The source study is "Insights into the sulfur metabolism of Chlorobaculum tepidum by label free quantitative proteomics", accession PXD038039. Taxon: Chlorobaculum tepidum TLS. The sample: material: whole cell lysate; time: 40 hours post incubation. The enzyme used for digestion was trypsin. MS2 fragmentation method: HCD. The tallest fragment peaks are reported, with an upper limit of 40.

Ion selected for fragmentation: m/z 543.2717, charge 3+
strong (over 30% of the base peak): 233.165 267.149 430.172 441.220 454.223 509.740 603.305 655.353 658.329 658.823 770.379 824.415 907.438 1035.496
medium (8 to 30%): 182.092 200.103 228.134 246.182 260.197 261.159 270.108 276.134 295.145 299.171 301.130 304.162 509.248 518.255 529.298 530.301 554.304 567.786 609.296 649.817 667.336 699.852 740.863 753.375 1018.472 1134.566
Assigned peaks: 304.162 y2 +ER; 441.220 y3 +H; 554.304 y4 +L; 655.353 y5 +T; 770.379 y6 +D; 907.438 y7 +H; 454.223 y7++; 1035.496 y8 +Q; 518.255 y8++; 1134.566 y9 +V; 567.786 y9++; 603.305 y10++ +A; 667.336 y11++ +Q; 740.863 y12++ +F; 295.145 b2 +FF; 1018.472 y8-NH3; 509.248 y8-H2O++; 509.740 y8-NH3++; 658.329 y11-H2O++; 658.823 y11-NH3++; 267.149 a2; 200.103 internal QA; 228.134 internal VQ; 276.134 internal FQ; 299.171 internal QAV
Possible identities:
* FFQAVQHDTLHER (confident)
Modifications: none | Calculated mass: 1626.7903 Da | Backbone bonds with an ion: 11 of 12 | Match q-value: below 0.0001 | From protein: RNA polymerase sigma-54 factor (rpoN, Q8KD61) | Position in protein: 112-124 | Order taken from the database: E12-R13